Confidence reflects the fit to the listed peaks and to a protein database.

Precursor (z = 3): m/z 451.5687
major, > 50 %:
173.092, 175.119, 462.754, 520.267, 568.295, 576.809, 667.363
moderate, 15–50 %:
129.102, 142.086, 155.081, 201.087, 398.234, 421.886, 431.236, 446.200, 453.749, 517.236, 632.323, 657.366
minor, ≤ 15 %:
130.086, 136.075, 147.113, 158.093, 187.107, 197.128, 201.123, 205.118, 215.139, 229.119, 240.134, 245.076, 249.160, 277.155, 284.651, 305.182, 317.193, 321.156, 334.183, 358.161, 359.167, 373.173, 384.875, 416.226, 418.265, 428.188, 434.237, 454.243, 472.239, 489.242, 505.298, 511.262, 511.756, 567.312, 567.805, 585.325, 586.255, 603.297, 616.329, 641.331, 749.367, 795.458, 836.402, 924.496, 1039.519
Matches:
1. AEIDEKVHNAAR	near certain, 99%
Monoisotopic mass: 1351.6844 Da | Precursor error: -0.1 ppm | Explained intensity: 68% | Bonds covered: 10 of 11 | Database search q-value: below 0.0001
Labelled peaks:
158.093  y(1)-NH3
173.092  a(2)
175.119  y(1)
201.087  b(2)
201.123  internal ID-CO
229.119  internal ID
245.076  internal DE
284.651  y(5)++
317.193  y(3)
334.183  y(6)++
358.161  internal EID
373.173  internal DEK
384.875  y(10)+++
398.234  y(7)++
431.236  y(4)
453.749  y(8)-H2O++
454.243  y(8)-NH3++
462.754  y(8)++
472.239  internal DEKV
511.262  y(9)-H2O++
511.756  y(9)-NH3++
520.267  y(9)++
567.805  y(10)-H2O++
568.295  y(5)
576.809  y(10)++
632.323  y(11)-H2O++
641.331  y(11)++
667.363  y(6)
795.458  y(7)
924.496  y(8)
1039.519  y(9)

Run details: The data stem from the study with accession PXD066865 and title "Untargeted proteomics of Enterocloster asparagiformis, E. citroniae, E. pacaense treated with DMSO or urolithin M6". Sample details: material: cell lysate; treatment: vehicle (DMSO); time: 4 h. The digestion used trypsin. For these measurements the instrument was Orbitrap Fusion.